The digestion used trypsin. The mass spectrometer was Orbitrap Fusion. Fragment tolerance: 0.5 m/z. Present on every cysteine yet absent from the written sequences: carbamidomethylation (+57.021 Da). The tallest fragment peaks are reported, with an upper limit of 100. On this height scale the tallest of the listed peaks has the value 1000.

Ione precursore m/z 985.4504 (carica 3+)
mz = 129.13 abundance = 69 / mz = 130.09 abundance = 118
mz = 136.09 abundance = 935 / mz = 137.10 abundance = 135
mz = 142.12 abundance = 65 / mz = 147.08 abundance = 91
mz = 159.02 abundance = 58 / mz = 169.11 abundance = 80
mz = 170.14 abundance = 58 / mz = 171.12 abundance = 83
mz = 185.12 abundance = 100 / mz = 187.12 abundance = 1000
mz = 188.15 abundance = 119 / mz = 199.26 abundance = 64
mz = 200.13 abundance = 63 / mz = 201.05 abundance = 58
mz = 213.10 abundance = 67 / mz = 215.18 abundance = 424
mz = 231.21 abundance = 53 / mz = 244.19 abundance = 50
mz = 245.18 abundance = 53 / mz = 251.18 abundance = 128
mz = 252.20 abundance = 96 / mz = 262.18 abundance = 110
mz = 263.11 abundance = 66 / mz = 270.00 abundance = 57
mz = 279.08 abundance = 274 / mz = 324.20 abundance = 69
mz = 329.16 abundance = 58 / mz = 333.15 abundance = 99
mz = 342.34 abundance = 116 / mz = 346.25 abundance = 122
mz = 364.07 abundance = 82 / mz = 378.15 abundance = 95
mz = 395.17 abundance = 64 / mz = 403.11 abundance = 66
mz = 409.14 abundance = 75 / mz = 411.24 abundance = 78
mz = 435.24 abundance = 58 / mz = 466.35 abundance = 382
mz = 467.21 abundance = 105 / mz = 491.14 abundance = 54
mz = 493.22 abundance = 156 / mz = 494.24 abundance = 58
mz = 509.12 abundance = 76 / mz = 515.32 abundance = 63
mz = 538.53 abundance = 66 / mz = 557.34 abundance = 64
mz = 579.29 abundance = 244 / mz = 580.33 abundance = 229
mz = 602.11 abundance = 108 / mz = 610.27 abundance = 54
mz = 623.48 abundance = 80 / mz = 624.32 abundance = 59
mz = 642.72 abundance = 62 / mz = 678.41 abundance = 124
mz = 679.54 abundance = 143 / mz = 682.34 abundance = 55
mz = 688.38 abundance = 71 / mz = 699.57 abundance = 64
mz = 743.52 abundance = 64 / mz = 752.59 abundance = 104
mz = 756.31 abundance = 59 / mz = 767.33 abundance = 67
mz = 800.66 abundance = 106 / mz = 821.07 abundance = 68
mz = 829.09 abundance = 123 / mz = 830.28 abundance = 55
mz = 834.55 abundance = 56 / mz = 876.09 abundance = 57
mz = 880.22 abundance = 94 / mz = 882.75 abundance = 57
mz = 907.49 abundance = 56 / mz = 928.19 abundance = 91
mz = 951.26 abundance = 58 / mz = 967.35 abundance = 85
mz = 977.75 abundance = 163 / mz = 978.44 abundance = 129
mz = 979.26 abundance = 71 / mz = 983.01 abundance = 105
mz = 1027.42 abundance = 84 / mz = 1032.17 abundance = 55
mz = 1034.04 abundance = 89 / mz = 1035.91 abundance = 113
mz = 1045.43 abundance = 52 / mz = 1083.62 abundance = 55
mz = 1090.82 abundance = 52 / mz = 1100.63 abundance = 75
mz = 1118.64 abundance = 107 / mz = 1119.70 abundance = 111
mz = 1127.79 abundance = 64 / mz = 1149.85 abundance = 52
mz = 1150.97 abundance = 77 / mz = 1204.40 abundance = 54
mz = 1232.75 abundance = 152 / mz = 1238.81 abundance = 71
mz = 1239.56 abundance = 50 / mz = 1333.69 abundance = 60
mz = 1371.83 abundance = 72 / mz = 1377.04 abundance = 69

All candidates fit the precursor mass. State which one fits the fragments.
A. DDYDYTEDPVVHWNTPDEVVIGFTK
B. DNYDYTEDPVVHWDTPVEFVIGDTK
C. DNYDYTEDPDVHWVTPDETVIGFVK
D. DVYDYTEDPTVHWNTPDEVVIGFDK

(D)

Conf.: near certain
Peak labels: 129.13 y1-18; 130.09 y1-17; 136.09 imm(Y); 147.08 y1; 187.12 a2; 215.18 b2; 244.19 y2-18; 245.18 y2-17; 262.18 y2; 378.15 b3; 466.35 y4; 467.21 y4+i; 493.22 b4; 494.24 b4+i; 579.29 y5; 678.41 y6; 829.09 y14(2+); 967.35 b16(2+); 977.75 y17(2+); 1100.63 y10-18; 1118.64 y10; 1333.69 y12